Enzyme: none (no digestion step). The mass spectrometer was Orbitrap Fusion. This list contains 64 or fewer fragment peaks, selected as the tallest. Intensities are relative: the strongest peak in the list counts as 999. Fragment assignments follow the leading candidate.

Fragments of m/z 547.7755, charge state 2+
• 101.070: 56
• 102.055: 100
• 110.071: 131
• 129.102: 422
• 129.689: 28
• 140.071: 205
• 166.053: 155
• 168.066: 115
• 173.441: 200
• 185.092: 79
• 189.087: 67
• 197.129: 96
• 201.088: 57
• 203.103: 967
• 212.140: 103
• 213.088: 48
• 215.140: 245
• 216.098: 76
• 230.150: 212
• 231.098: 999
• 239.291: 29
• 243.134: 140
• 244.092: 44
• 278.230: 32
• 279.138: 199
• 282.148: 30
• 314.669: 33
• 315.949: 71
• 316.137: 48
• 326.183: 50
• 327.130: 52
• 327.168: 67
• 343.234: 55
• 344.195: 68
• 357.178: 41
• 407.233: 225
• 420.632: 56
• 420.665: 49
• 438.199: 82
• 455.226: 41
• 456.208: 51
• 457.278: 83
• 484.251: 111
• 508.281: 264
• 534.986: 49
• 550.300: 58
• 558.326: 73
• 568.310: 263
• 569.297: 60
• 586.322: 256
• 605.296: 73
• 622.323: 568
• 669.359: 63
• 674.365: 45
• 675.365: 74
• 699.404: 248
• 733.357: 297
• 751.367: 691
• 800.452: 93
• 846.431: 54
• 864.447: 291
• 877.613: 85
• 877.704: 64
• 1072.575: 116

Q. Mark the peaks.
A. 231.098: b2, 203.103: a2, 751.367: y6, 622.323: y5, 733.357: y6-18, 864.447: y7, 508.281: y4, 215.140: y2-64, 407.233: y3, 230.150: internal-TK, 279.138: y2, 166.053: y1, 243.134: internal-EI, 212.140: internal-TK-18, 102.055: E immonium, 800.452: y7-64, 457.278: internal-NTKL, 216.098: internal-NT, 558.326: y5-64, 605.296: y5-17, 344.195: internal-NTK, 343.234: y3-64, 326.183: internal-NTK-18, 213.088: b2-18, 244.092: internal-EN, 357.178: internal-IEN

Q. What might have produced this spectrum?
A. TEIENTKLM(ox)
Match confidence: confident, 99%